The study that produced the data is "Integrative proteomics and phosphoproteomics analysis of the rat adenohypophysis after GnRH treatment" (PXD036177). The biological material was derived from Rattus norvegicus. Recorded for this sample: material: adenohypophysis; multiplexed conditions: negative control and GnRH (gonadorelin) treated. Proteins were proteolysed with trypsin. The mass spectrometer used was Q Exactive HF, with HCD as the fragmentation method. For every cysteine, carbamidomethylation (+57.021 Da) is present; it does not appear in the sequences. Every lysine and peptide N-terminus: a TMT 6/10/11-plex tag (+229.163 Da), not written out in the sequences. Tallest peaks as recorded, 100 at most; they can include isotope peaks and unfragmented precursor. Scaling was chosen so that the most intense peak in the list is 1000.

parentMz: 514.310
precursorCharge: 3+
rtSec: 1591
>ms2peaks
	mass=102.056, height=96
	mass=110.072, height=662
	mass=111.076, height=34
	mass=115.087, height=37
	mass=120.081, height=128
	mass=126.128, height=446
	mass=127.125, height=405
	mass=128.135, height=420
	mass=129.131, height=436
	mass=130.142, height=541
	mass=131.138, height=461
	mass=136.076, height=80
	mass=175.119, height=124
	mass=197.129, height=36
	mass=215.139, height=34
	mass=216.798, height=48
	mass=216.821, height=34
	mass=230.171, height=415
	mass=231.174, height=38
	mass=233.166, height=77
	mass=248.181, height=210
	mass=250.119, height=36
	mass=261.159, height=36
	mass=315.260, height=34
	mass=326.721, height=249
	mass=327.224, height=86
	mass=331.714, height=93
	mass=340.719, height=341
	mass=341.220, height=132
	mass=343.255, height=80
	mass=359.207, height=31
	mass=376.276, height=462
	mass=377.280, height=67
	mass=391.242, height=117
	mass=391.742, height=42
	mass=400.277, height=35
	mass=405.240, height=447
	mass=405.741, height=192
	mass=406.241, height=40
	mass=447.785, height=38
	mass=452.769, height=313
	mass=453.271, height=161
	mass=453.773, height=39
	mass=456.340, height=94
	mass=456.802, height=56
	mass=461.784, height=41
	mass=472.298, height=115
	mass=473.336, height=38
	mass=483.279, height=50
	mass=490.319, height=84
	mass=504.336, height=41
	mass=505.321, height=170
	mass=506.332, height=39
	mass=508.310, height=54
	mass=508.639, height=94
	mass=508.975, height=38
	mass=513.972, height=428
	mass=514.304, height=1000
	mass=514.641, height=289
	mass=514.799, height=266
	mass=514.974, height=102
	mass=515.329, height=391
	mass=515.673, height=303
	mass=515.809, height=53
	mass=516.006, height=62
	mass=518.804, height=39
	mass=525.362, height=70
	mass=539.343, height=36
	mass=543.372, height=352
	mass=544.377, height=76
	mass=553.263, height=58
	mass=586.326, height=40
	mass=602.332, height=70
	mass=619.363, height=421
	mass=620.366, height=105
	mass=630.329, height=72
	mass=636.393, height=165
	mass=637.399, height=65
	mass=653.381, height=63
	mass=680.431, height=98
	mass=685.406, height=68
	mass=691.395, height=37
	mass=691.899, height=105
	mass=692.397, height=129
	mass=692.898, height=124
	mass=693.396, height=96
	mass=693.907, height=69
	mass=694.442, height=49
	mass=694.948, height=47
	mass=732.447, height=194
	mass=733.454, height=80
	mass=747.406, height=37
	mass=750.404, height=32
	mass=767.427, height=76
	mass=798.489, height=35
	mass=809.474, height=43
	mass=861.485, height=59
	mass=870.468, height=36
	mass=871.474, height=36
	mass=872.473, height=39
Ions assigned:
376.276	y1 +K
505.321	y2 +E
619.363	y3 +N
732.447	y4 +I
861.485	y5 +E
343.255	b1 +I
456.340	b2 +I
543.372	b3 +S
680.431	b4 +H
340.719	b4^2
809.474	b5 +E
405.240	b5^2
461.784	b6^2 +I
518.804	b7^2 +N
602.332	y3-NH3
525.362	b3-H2O
331.714	b4-H2O^2
315.260	a1
508.310	p-H2O^3
508.639	p-NH3^3
102.056	imm. E
110.072	imm. H
230.171	cleaved tag
126.128	reporter ion
127.125	reporter ion
128.135	reporter ion
129.131	reporter ion
130.142	reporter ion
131.138	reporter ion
111.076	imm. H isotope
231.174	cleaved tag isotope
341.220	b4^2 isotope
377.280	y1 isotope
405.741	b5^2 isotope
406.241	b5^2 2nd isotope
508.975	p-NH3^3 isotope
544.377	b3 isotope
620.366	y3 isotope
733.454	y4 isotope
Putative IDs:
1. IISHEINEK 0.99
Modified residues: only the fixed ones; Elemental formula: C63[13C]8H119N15[15N]2O20; Explained intensity: 54%; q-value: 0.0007; Source protein: G protein-activated inward rectifier potassium channel 4 (Kcnj5, P48548); Protein positions: 275-283; Neutral mass: 1539.908 Da; Peptide ends: one end was not made by the enzyme; Residues the ladder does not order: none